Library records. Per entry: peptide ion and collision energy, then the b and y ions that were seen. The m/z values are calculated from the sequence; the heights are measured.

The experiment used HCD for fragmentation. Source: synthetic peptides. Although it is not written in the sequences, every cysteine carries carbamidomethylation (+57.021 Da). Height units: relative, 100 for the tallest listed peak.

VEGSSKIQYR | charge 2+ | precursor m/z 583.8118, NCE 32
175.119   12 y1
229.118   38 b2
286.140   7 b3
338.182   11 y2
354.214   3 y5++
373.172   2 b4
397.730   9 y6++
441.246   12 y7++
466.241   28 y3
469.756   83 y8++
534.278   77 y9++
579.325   45 y4
588.299   2 b6
701.383   6 b7
707.420   17 y5
794.452   29 y6
881.484   12 y7
938.505   100 y8
1067.548   19 y9

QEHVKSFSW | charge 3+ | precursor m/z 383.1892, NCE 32
205.097   100 y1
292.129   23 y2
395.167   29 b3
494.236   24 b4
622.331   9 b5

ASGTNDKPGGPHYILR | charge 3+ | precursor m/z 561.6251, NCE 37
159.076   19 b2
175.119   16 y1
216.098   5 b3
288.203   7 y2
317.146   2 b4
351.208   5 y5++
399.735   7 y6++
401.287   12 y3
428.245   6 y7++
456.756   13 y8++
505.283   86 y9++
564.350   32 y4
569.330   20 y10++
626.844   10 y11++
683.865   10 y12++
701.409   13 y5
734.389   3 y13++
754.878   2 b15++
762.900   6 y14++
798.462   8 y6
806.416   4 y15++
855.484   7 y7
912.505   19 y8
1009.558   100 y9
1137.653   3 y10
1252.680   1 y11

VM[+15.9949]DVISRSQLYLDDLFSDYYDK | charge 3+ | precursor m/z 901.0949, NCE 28
147.113   54 y1
247.111   52 b2
362.138   62 b3
425.203   28 y3
461.206   25 b4
516.761   60 b9++
573.303   73 b10++
588.266   50 y4
654.834   33 b11++
790.325   89 y6
937.394   100 y7
1032.514   40 b9
1050.478   34 y8
1064.497   72 y17++
1121.039   52 y18++
1145.598   72 b10
1170.573   45 y19++
1228.087   96 y20++
1280.532   96 y10
1393.616   43 y11

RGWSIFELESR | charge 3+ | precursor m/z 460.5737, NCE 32
175.119   17 y1
214.130   2 b2
252.642   3 y4++
262.151   62 y2
390.698   2 y6++
391.194   48 y3
400.209   4 b3
438.722   1 b7++
487.241   100 b4
504.278   98 y4
600.325   99 b5
633.320   84 y5
747.394   24 b6
780.389   60 y6
876.436   19 b7
893.473   1 y7

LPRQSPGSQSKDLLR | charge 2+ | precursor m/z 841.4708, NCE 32
175.119   42 y1
211.144   4 b2
288.203   4 y2
367.245   14 b3
401.287   100 y3
495.304   6 b4
516.314   9 y4
582.336   14 b5
641.331   16 b12++
644.409   5 y5
658.352   4 y12++
697.873   13 b13++
731.441   4 y6
736.402   49 y13++
736.410   49 b7
754.415   11 b14++
784.929   13 y14++
951.501   8 b9
1003.553   4 y9
1038.533   5 b10
1100.606   32 y10
1166.628   6 b11
1187.638   13 y11
1281.655   65 b12
1315.696   19 y12
1507.823   19 b14

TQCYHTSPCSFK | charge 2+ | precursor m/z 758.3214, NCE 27
147.113   16 y1
230.114   92 b2
390.144   65 b3
638.297   73 y5
643.768   67 y10++
725.329   49 y6
826.376   66 y7
963.435   100 y8
1126.499   85 y9
1369.530   33 b11

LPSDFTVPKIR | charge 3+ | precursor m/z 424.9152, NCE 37
175.119   18 y1
208.653   1 y3++
211.144   3 b2
257.179   18 y4++
288.203   9 y2
298.176   1 b3
306.713   1 y5++
357.237   1 y6++
413.203   2 b4
416.298   15 y3
430.771   2 y7++
488.285   1 y8++
493.271   1 b9++
513.351   100 y4
531.801   2 y9++
560.271   1 b5
580.327   1 y10++
612.419   14 y5
661.319   1 b6
713.467   19 y6
860.535   11 y7
975.562   6 y8
1062.594   9 y9

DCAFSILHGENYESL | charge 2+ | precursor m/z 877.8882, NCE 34
110.071   30 Imm-H
132.102   59 y1
219.134   100 y2
276.065   96 b2
347.102   84 b3
348.177   3 y3
494.170   11 b4
565.750   3 b10++
581.202   12 b5
694.286   5 b6
807.371   8 b7
944.429   14 b8
948.406   9 y8
1001.451   8 b9
1061.490   12 y9
1130.494   18 b10
1174.574   5 y10
1244.536   28 b11
1261.606   11 y11
1407.600   5 b12